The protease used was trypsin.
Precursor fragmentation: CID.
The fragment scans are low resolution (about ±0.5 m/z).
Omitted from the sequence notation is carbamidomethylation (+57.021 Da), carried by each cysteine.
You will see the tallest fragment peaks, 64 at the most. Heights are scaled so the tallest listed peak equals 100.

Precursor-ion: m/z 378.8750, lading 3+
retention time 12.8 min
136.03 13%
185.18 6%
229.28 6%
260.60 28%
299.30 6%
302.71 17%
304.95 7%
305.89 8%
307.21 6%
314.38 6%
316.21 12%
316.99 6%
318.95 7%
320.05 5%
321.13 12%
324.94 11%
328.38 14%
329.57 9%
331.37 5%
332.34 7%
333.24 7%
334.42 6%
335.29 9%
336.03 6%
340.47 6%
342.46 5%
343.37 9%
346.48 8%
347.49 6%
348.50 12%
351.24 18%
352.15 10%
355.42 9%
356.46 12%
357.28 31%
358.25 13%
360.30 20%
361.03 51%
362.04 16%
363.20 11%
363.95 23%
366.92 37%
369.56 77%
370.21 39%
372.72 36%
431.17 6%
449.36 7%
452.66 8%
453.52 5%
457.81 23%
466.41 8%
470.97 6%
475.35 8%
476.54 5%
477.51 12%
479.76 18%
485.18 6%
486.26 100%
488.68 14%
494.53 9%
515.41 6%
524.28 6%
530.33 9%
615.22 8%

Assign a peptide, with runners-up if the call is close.
#1 YGK(+8)EEAQK(+8)R(+10) (prob. 95%)

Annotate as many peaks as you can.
{"486.26": "b4 or y8(2+)", "357.28": "b3", "260.60": "y4(2+) or y6(3+)", "457.81": "y7(2+)", "136.03": "imm(Y)", "321.13": "y2", "615.22": "b5", "185.18": "y1"}

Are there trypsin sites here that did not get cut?
It has none.

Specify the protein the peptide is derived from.
Glucose-6-phosphate isomerase (pgi, A6QFH3), residues 161 to 169.

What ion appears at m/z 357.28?
Identity of m/z 357.28: b3 - the first 3 residues (YGK), charge 1+.